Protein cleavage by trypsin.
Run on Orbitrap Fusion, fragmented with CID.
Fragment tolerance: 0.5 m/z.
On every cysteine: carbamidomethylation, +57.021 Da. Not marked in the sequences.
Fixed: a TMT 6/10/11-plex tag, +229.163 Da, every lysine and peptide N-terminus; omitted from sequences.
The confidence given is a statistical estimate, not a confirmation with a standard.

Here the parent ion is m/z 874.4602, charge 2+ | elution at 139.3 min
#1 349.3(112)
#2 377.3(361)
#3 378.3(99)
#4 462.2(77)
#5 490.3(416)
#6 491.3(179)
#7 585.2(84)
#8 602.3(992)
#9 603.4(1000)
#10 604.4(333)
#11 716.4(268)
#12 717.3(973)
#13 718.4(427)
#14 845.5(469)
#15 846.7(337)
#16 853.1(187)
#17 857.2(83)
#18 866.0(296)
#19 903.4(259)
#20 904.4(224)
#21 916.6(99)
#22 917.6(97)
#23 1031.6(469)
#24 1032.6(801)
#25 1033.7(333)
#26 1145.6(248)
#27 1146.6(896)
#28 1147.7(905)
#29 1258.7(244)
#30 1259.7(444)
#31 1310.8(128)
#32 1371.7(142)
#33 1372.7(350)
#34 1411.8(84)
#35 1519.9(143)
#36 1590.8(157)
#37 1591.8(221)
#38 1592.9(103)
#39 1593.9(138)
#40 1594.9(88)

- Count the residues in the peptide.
  A total of 12 residues.

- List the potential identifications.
  FLLLEADDYTYR, probability 0.99

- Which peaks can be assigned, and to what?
  603.4 = b_3 | 602.3 = y_4 | 717.3 = y_5 | 1146.6 = b_8 | 1032.6 = y_8 | 845.5 = b_5 | 1031.6 = b_7 | 718.4 = y_5 13C | 490.3 = b_2 | 377.3 = b_1 | 604.4 = b_3 13C | 1033.7 = y_8 13C | 716.4 = b_4 | 903.4 = y_7 | 1145.6 = y_9 | 1258.7 = y_10 | 491.3 = b_2 13C | 1371.7 = y_11 | 349.3 = a_1 | 916.6 = b_6 | 378.3 = b_1 13C | 585.2 = y_4-17 | 462.2 = a_2

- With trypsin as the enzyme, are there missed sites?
  No site was missed.

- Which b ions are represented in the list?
  b1, b2, b3, b4, b5, b6, b7 and b8.

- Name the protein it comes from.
  Flagellar protofilament ribbon protein rib74 (PAPYR_6646, A0ABQ8UEV6), residues 463 to 474.